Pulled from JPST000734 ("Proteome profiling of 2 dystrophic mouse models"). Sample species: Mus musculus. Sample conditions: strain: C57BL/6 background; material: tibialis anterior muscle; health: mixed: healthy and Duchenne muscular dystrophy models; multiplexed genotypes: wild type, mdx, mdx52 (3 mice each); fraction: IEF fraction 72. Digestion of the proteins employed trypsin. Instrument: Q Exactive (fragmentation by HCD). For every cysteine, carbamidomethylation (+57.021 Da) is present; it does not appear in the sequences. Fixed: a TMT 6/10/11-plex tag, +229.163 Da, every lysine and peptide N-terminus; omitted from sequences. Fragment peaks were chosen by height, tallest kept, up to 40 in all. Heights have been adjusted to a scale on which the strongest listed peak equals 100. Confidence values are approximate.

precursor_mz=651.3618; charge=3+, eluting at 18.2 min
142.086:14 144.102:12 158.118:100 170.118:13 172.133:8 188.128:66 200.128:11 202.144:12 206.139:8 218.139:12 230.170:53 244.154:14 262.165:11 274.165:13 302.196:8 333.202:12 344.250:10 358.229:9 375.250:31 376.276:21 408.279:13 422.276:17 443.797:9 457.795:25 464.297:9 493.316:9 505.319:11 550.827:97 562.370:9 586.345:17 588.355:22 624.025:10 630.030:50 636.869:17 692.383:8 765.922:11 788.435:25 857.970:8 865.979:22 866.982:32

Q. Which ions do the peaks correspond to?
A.
230.170  whole tag
244.154  y2-H2O++
358.229  b1
376.276  y1
422.276  b3++
457.795  b4++
493.316  b5++
505.319  y2
550.827  b6++
586.345  b7++
588.355  y3-CH4SO
630.030  prec-CH4SO+++
788.435  y5-CH4SO

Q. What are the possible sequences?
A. QKQAADAEM(ox)EK 99%

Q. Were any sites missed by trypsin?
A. 1, after K2.

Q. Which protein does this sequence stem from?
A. Plectin (Plec, Q9QXS1), residues 2304 to 2314.

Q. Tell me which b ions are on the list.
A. b1, b3, b4, b5, b6 and b7.

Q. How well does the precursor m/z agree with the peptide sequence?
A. The calculated m/z is 651.3624, so the error is -0.9 ppm.